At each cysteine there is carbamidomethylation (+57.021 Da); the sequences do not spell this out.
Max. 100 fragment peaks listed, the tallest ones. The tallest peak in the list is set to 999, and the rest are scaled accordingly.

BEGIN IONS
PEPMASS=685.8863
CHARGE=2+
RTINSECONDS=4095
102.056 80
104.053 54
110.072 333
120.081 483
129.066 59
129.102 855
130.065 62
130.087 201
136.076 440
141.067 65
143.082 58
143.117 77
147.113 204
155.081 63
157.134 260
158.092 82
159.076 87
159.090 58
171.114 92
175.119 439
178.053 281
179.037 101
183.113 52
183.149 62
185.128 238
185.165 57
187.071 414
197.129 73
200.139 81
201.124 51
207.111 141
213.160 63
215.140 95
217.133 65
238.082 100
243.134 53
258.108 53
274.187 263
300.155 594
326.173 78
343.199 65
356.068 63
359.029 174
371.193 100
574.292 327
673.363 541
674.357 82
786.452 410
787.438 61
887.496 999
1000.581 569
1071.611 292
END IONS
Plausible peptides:
1. GELALTLVNGEVR, 0.99
Mods: none
Calculated monoisotopic mass: 1369.7565 Da
Error: +1.1 ppm
Backbone bonds with an ion: 9 of 12
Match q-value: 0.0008
Neutral mass: 1369.758 Da
Residues the ladder does not order: G1-E2, N9-E11
Peak labels: 175.119: y1+, 274.187: y2+, 574.292: y5+, 673.363: y6+, 786.452: y7+, 887.496: y8+, 1000.581: y9+, 1071.611: y10+, 187.071: b2+, 300.155: b3+, 371.193: b4+, 158.092: y1-NH3+, 159.076: a2+, 343.199: a4+, 157.134: internal LA-CO, 185.128: internal LA, 185.165: internal LV-CO, 197.129: internal LT-H2O, 213.160: internal LV, 215.140: internal LT, 243.134: internal EL, 102.056: immonium E

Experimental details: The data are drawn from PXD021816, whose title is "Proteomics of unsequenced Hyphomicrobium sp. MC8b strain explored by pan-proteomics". Sample source (organism): Hyphomicrobium sp. MC8b. The sample: strain: MC8b; material: cells; medium: mineral minimal medium; time: exponential phase; genome: PRJEB40967. The digesting enzyme was trypsin. Instrument for these spectra: Q Exactive HF.